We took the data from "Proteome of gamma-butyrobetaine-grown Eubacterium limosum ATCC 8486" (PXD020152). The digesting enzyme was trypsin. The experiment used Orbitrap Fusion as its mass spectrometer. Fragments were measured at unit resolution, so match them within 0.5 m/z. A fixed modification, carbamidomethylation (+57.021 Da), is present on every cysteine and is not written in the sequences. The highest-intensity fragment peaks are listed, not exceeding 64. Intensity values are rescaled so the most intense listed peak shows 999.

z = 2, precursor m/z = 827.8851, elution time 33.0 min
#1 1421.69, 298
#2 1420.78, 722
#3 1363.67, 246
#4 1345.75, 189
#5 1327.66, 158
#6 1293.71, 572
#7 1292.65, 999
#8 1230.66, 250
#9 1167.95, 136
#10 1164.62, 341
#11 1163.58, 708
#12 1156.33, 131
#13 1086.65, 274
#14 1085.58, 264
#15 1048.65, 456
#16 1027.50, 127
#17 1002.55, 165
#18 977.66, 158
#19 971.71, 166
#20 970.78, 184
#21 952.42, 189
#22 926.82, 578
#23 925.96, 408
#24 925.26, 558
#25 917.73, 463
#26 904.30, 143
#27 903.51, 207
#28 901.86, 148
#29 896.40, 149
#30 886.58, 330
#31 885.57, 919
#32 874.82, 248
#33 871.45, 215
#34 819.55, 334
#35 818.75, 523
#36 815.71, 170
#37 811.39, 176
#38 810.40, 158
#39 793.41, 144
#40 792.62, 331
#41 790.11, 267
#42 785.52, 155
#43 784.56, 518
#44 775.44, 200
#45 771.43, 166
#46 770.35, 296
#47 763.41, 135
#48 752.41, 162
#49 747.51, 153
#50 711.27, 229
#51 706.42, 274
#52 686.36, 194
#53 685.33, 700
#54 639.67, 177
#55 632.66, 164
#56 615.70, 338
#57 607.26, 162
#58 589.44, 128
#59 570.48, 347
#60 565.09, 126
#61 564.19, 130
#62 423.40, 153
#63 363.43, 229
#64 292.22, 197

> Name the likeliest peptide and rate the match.
AYGAEDYTVDFLYK
Probability correct: 99%

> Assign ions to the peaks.
b3 292.22
y3 423.40
y4 570.48
b6 607.26
y5 685.33
y5 M+1 686.36
b7-H2O 752.41
b7 770.35
b7 M+1 771.43
y6 784.56
y6 M+1 785.52
y13 2+ 792.62
precursor-H2O 2+ 818.75
b8 871.45
y7 885.57
y7 M+1 886.58
b9-H2O 952.42
y8 1048.65
b10 1085.58
y9 1163.58
y9 M+1 1164.62
y10 1292.65
y10 M+1 1293.71
b12-H2O 1327.66
b12 or y11-H2O 1345.75
y11 1363.67
y12 1420.78
y12 M+1 1421.69

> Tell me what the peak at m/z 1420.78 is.
m/z 1420.78 is identified as y12, representing the last 12 residues (GAEDYTVDFLYK), charge 1+.

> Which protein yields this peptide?
Adenylosuccinate synthetase (purA, A0AAC9QTB4), residues 170 to 183.

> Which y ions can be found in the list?
y3, y4, y5, y6, y7, y8, y9, y10, y11, y12 and y13.

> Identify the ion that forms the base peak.
m/z 1292.65 corresponds to y10, i.e. the last 10 residues (EDYTVDFLYK), charge 1+.